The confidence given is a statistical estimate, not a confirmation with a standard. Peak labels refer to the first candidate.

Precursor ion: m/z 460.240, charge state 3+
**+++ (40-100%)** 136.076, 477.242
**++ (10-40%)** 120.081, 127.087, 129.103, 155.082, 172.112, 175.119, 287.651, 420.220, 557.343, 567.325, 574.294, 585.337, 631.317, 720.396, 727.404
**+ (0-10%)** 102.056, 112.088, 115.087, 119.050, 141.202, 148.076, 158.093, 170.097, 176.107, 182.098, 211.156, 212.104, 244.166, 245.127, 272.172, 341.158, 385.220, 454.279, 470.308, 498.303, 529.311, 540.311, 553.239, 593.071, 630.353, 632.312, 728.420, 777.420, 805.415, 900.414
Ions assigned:
y1 +R 175.119
y4 +GTS 420.220
y5 +G 477.242
y6 +P 574.294
y6²⁺ 287.651
y7 +G 631.317
b3 +RVE 385.220
b4 +L 498.303
b5 +S 585.337
b7 +YG 805.415
y1-NH3 158.093
y2-NH3 245.127
b2-NH3²⁺ 120.081
b5-H2O 567.325
a4 470.308
a5 557.343
GP-CO internal 127.087
GP internal 155.082
GPG internal 212.104
imm(E) 102.056
imm(R-NH3) 112.088
imm(Y) 136.076
Top hit: RVELSYGPGGTSR
How sure: 99%
Not ruled out: none
Elemental formula: C58H95N19O20 | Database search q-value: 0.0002 | Protein match: RNA binding domain-containing protein (NCU01793, Q1K554) | Location: 99-111 | Organism: Neurospora crassa | Observed mass: 1377.698 Da

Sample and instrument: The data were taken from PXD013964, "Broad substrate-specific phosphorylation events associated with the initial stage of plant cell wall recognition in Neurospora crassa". Sample species: Neurospora crassa. The sample: strain: FGSC 2489; genotype: wild type; medium: Vogel's salts, pre-grown on 2% sucrose; treatment: D-galacturonic acid + L-rhamnose; dose: 1 mM each; time: 2 minute. Protein cleavage by trypsin. Instrument | Q Exactive.